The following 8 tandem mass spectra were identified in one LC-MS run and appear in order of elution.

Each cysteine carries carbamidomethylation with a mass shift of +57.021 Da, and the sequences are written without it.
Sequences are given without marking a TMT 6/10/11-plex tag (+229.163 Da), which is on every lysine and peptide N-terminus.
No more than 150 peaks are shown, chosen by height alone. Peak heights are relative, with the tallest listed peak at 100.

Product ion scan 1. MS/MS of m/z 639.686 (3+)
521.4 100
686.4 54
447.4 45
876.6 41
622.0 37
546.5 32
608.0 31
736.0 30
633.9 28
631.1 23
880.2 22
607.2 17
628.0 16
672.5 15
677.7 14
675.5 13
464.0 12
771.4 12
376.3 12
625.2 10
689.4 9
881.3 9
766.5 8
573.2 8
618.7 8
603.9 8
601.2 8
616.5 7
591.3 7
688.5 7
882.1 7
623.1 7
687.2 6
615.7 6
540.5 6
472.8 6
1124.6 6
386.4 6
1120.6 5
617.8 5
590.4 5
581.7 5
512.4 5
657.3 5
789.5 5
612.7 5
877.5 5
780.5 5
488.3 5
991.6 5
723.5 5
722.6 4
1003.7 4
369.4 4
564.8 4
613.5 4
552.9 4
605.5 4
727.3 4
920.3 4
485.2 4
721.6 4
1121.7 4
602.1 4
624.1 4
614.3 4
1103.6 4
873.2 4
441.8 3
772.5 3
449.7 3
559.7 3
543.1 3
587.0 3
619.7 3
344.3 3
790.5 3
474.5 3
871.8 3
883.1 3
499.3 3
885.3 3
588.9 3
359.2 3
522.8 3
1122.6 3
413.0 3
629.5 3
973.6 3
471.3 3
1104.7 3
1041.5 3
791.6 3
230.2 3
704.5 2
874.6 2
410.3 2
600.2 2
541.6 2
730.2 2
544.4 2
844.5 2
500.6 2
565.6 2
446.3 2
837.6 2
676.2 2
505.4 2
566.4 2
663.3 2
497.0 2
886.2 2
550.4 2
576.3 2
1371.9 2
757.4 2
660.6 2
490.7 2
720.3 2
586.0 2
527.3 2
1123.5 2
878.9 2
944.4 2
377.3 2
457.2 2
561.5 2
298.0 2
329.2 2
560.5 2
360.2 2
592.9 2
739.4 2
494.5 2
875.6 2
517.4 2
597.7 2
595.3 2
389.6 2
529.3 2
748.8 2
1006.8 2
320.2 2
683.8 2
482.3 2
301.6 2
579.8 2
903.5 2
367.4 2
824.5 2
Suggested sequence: RPGVTGEN(+0.98)SNEVAK, 0.98
Mods: deamidation on N8
Matched intensity: 52%
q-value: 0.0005
Taxon: Homo sapiens
Peak annotations:
y1 376.3
y1 iso1 377.3
b1 386.4
y2 447.4
b7++ 464.0
b8++ 521.4
b3 540.5
b3 iso1 541.6
y3 546.5
b9++ 564.8
b10++ 622.0
y10-H2O++ 631.1
p-H2O+++ 633.9
y4 675.5
b11-H2O++ 677.7
b11++ 686.4
y11++ 689.4
b5-NH3 723.5
b12++ 736.0
y13++ 766.5
b13++ 771.4
y5 789.5
y5 iso1 790.5
y6 876.6
y6 iso1 877.5
y7 991.6
b8 1041.5
y8 1120.6
y8 iso1 1121.7

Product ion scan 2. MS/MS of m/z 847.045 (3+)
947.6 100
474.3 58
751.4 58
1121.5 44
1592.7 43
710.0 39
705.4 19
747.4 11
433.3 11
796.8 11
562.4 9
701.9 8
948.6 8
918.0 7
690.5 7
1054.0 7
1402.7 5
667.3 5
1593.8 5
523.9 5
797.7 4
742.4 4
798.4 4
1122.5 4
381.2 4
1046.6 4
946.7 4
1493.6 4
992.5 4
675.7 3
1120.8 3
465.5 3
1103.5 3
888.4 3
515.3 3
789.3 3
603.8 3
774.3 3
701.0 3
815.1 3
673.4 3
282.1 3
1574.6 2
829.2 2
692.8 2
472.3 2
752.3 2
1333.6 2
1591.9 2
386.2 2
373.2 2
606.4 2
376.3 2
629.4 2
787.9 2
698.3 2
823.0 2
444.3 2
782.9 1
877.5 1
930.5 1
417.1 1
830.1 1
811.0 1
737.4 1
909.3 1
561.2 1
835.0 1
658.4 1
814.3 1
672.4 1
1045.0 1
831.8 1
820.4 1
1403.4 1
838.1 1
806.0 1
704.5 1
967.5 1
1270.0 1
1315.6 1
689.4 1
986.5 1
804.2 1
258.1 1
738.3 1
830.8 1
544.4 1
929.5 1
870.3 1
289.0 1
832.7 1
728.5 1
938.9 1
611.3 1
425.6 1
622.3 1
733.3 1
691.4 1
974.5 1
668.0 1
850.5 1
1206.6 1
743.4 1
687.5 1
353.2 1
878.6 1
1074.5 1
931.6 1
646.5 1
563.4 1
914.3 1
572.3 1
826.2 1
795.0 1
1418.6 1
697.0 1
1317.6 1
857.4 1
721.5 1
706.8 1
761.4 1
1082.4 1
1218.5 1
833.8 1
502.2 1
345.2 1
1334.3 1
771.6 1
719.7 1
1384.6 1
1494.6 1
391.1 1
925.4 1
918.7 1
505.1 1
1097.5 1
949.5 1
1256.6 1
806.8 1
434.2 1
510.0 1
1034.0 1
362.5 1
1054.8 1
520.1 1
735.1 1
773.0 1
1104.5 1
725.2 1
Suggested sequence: DCTVN(+0.98)GDEPDCVPCQEGK, 0.99
Mods: deamidation on N5
Matched intensity: 66%
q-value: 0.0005
Taxon: Homo sapiens
Peak annotations:
y2 433.3
y2 iso1 434.2
y6++ 474.3
y7++ 523.9
y3 562.4
y3 iso1 563.4
y8++ 603.8
b10++ 667.3
y4-NH3 673.4
y4 690.5
y4 iso1 691.4
y10-H2O++ 701.0
b4 705.4
y10++ 710.0
b11++ 747.4
b12++ 796.8
y14++ 918.0
y6 947.6
y6 iso1 948.6
b7 992.5
y7 1046.6
b16++ 1054.0
b8-H2O 1103.5
b8-H2O iso1 1104.5
b8 1121.5
b8 iso1 1122.5
b11 1493.6
b11 iso1 1494.6
b12-H2O 1574.6
b12 1592.7
b12 iso1 1593.8

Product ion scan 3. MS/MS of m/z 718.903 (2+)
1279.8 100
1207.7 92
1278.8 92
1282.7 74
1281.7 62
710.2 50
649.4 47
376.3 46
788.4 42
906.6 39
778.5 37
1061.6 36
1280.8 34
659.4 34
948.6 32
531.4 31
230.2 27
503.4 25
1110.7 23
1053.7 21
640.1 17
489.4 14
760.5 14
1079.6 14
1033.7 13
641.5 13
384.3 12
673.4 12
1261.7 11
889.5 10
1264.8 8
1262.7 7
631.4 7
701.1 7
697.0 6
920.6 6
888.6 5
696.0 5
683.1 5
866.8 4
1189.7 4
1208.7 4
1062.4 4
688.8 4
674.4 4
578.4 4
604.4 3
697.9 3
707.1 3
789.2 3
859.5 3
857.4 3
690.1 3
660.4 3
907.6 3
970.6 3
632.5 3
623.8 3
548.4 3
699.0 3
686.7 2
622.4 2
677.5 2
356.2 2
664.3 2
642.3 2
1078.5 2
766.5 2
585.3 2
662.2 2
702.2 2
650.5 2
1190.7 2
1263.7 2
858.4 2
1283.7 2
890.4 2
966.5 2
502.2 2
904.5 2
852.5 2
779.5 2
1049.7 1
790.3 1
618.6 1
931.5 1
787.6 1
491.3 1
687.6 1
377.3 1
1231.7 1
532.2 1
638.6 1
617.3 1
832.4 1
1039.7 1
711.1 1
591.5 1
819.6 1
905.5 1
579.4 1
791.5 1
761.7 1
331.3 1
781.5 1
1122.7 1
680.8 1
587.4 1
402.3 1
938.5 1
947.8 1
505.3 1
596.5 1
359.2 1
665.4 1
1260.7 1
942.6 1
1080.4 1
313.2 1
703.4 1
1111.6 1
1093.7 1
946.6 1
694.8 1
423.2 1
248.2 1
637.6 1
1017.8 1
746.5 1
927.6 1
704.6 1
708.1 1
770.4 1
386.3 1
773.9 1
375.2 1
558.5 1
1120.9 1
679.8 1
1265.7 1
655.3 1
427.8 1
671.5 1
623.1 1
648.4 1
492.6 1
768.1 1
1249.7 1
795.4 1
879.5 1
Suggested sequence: PGFQECIK, 0.99
Mods: only the fixed ones
Matched intensity: 43%
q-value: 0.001
Taxon: Homo sapiens
Peak annotations:
a2 356.2
y1 376.3
y1 iso1 377.3
b2 384.3
y2 489.4
a3 503.4
b3 531.4
b3 iso1 532.2
b4-H2O 641.5
y3 649.4
y3 iso1 650.5
b4 659.4
b4 iso1 660.4
p-H2O++ 710.2
y4-H2O or a5 760.5
y4 778.5
y4 iso1 779.5
b5 788.4
y5-H2O 888.6
y5-NH3 889.5
y5-NH3 iso1 890.4
y5 906.6
y5 iso1 907.6
a6 920.6
b6 948.6
a7 1033.7
y6 1053.7
b7 1061.6
y7 1110.7
y7 iso1 1111.6

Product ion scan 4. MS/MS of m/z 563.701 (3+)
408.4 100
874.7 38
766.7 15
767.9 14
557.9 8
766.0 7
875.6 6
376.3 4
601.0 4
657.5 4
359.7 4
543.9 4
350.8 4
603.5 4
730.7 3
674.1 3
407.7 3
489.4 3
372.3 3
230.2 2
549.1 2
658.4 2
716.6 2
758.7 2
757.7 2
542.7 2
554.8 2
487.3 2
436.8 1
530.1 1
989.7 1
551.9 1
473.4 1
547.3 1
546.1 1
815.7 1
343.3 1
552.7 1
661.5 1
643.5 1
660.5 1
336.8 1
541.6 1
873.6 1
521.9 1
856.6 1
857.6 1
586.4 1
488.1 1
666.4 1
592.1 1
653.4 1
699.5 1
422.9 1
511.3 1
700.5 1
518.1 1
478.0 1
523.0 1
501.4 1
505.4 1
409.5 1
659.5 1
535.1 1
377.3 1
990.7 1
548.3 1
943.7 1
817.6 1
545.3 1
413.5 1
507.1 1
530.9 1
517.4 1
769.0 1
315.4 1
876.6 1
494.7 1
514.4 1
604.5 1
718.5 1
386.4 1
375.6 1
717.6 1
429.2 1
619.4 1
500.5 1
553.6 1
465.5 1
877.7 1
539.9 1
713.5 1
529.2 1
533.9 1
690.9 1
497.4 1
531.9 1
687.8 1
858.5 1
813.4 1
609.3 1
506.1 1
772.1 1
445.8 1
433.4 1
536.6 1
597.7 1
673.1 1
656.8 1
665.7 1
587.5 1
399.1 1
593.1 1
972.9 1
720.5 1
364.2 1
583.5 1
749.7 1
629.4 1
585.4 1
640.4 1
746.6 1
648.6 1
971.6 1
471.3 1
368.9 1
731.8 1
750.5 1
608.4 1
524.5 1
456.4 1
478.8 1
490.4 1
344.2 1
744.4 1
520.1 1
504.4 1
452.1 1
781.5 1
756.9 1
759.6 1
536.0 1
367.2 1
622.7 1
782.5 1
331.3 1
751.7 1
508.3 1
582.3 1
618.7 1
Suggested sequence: IKN(+0.98)GTLNIK, 0.98
Mods: deamidation on N3
Matched intensity: 60%
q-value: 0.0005
Taxon: Homo sapiens
Peak annotations:
b2++ 350.8
y1 376.3
y1 iso1 377.3
b3++ 408.4
y2 489.4
y2 iso1 490.4
b6++ 543.9
p-H2O+++ 557.9
b7++ 601.0
y3 603.5
y3 iso1 604.5
b8++ 657.5
y8++ 674.1
y6 874.7
y6 iso1 875.6

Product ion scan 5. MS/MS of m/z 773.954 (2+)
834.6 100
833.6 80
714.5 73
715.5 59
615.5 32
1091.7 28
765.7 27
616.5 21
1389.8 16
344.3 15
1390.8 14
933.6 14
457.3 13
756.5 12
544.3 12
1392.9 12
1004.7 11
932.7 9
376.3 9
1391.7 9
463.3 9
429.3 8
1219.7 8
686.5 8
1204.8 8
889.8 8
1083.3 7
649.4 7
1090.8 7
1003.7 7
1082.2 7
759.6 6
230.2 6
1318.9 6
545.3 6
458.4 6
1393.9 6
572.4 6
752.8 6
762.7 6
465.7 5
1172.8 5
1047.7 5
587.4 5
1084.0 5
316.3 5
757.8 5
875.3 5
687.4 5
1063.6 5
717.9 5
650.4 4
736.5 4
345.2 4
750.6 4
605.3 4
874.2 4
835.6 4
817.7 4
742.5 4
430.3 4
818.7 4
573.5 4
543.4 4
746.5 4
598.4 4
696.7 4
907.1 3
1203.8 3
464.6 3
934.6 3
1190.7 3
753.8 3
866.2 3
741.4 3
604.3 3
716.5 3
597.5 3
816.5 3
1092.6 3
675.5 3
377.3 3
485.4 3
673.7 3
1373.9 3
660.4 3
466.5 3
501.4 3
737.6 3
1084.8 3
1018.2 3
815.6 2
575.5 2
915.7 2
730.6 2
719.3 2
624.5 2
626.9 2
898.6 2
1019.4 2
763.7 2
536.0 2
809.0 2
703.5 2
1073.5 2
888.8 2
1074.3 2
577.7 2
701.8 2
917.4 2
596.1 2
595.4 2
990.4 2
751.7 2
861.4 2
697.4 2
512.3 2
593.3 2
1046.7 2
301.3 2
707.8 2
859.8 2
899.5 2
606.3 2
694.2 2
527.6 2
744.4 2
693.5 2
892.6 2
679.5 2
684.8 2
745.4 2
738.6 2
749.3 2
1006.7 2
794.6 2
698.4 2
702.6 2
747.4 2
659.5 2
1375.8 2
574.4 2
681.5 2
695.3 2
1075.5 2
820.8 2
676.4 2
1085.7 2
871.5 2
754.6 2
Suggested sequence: NISAVPSWSK, 0.99
Mods: only the fixed ones
Matched intensity: 32%
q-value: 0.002
Taxon: Homo sapiens
Specificity: one end was not made by the enzyme
Peak annotations:
a1 316.3
b1 344.3
y1 376.3
y1 iso1 377.3
a2 429.3
b2 457.3
y2 463.3
b3 544.3
a4 587.4
b4-H2O 597.5
b4-NH3 598.4
b4 615.5
y3 649.4
a5 686.5
b5-NH3 697.4
b5 714.5
y4 736.5
y4 iso1 737.6
y5-H2O 815.6
y5-NH3 816.5
y5 833.6
b7 898.6
y6 932.7
y7 1003.7
y9 1203.8

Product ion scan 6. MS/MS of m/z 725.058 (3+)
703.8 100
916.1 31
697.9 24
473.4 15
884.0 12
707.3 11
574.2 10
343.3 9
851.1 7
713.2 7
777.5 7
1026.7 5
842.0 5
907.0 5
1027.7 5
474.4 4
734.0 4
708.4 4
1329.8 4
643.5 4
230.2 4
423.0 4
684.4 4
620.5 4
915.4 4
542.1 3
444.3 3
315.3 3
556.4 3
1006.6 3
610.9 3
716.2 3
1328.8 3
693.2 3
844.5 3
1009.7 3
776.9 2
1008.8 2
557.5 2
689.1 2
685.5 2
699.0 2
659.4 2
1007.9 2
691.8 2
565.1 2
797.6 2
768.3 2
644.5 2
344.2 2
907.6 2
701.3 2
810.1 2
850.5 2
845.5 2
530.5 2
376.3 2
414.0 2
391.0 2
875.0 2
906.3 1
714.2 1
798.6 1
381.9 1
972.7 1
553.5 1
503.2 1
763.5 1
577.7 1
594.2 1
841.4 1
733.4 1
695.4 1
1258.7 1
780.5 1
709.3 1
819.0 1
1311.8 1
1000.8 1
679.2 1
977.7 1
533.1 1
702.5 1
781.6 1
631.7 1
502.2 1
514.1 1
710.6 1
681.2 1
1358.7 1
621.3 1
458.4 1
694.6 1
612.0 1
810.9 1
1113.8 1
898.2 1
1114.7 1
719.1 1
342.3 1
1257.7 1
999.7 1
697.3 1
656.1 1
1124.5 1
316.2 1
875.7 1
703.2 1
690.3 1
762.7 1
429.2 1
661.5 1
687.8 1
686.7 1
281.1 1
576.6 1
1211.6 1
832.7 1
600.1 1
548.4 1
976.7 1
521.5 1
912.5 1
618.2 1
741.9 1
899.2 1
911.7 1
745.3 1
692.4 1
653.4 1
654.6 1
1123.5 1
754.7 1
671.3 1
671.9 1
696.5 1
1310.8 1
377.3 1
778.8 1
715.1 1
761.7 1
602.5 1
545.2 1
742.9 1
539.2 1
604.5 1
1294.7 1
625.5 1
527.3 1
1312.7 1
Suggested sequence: IPLMLNDSGSAHSM(+15.99)PK picked at isotope +1, 0.95
Mods: oxidation on M14
Matched intensity: 18%
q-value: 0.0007
Taxon: Homo sapiens
Peak annotations:
a1 315.3
b1 343.3
y2 473.4
y2 iso1 474.4
y9++ 574.2
b4 684.4
b4 iso1 685.5
y4 707.3
y4 iso1 708.4
b13++ 776.9
b5 797.6
y5 844.5
y5 iso1 845.5
b7 1026.7
b11 1328.8

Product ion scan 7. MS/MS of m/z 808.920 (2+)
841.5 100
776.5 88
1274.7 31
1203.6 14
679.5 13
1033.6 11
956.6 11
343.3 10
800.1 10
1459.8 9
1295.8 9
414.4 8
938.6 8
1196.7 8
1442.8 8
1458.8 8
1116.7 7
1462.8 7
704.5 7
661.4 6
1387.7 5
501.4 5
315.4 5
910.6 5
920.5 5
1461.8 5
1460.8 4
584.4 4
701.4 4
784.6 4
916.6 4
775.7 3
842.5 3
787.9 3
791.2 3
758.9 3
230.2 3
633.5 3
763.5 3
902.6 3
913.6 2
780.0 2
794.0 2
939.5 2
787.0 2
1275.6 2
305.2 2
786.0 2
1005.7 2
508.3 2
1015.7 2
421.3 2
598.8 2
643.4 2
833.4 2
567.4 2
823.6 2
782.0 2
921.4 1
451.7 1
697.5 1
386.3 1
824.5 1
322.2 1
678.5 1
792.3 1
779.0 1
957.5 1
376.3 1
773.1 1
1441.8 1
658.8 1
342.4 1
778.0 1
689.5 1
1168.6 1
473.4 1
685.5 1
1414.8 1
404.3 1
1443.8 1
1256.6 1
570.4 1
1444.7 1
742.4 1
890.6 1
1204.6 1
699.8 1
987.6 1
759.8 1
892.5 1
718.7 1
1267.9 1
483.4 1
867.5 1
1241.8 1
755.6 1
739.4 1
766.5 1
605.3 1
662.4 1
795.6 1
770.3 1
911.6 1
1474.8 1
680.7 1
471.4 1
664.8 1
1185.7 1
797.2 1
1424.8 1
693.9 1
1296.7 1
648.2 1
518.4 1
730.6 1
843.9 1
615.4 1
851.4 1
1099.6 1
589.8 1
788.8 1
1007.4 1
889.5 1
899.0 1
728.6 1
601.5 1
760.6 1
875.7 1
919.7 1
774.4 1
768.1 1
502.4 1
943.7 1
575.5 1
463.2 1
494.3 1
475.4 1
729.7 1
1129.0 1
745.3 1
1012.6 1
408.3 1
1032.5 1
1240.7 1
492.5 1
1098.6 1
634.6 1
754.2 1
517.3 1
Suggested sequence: IASCN(+0.98)GSIYVFR, 0.99
Mods: deamidation on N5
Matched intensity: 70%
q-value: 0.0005
Taxon: Homo sapiens
Peak annotations:
a1 315.4
b1 343.3
b2 414.4
b3 501.4
b3 iso1 502.4
y4 584.4
a4 633.5
b4 661.4
b4 iso1 662.4
y5-H2O 679.5
b5 776.5
y6 784.6
p-H2O++ 800.1
y7 841.5
y7 iso1 842.5
b7-H2O 902.6
b7 920.5
b7 iso1 921.4
y8-H2O 938.6
y8 956.6
y8 iso1 957.5
b8 1033.6
y9 1116.7
b9 1196.7
y10 1203.6
y10 iso1 1204.6
y11 1274.7
y11 iso1 1275.6
b10 1295.8
b10 iso1 1296.7
b11 1442.8
b11 iso1 1443.8

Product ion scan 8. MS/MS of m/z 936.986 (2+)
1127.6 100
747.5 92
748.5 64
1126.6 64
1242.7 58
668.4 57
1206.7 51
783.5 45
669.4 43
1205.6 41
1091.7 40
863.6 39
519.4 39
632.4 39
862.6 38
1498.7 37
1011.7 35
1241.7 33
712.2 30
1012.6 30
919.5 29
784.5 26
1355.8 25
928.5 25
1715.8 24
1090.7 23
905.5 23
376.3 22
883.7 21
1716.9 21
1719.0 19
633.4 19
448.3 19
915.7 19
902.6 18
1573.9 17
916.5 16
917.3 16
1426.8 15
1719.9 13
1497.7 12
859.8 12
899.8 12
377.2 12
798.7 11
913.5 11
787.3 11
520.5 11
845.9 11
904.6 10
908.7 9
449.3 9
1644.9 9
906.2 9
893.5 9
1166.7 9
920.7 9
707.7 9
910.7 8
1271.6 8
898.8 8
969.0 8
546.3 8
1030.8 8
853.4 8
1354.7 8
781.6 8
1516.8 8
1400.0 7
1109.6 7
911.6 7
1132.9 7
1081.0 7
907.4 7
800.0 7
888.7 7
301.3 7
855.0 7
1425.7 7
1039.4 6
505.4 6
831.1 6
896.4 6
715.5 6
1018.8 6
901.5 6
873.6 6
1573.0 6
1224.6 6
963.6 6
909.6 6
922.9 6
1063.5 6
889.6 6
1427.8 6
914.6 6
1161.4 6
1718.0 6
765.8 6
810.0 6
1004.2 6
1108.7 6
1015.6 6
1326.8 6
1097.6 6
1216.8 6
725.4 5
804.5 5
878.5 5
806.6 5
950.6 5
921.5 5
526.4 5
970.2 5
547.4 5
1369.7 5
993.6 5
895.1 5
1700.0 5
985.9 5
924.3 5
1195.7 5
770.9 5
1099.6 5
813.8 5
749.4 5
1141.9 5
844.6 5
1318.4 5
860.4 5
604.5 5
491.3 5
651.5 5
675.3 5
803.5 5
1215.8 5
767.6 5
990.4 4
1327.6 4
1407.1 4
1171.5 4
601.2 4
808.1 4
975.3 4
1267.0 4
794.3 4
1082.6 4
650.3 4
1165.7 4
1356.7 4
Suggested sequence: AFALN(+0.98)DLDDYEK, 0.99
Mods: deamidation on N5
Matched intensity: 33%
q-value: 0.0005
Taxon: Homo sapiens
Peak annotations:
b1 301.3
y1 376.3
b2 448.3
a3 491.3
y2 505.4
b3 519.4
b3 iso1 520.5
a4 604.5
b4 632.4
b4 iso1 633.4
y3-NH3 651.5
y3 668.4
b5 747.5
y4 783.5
y4 iso1 784.5
y11++ 787.3
b6 862.6
y6-H2O 993.6
y6 1011.7
b8 1090.7
y7-NH3 1109.6
y7 1126.6
b9 1205.6
y8-NH3 1224.6
y8 1241.7
y9 1354.7
y10 1425.7
b11 1497.7

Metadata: Sample: Homo sapiens. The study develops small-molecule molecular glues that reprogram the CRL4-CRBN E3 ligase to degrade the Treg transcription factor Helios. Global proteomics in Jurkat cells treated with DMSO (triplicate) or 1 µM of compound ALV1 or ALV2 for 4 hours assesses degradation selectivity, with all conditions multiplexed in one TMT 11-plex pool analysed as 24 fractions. Sample conditions: run type: fraction series; strain: Jurkat; material: cells; health: T-cell acute lymphoblastic leukemia cell line; time: 4 hours; tmt channels: vehicle (DMSO) x3, ALV1 1 µM, ALV2 1 µM; fraction: 13. Protein digestion was performed with trypsin. These are CID spectra acquired on Orbitrap Fusion Lumos. Low-resolution MS/MS; allow 0.5 m/z on fragment masses.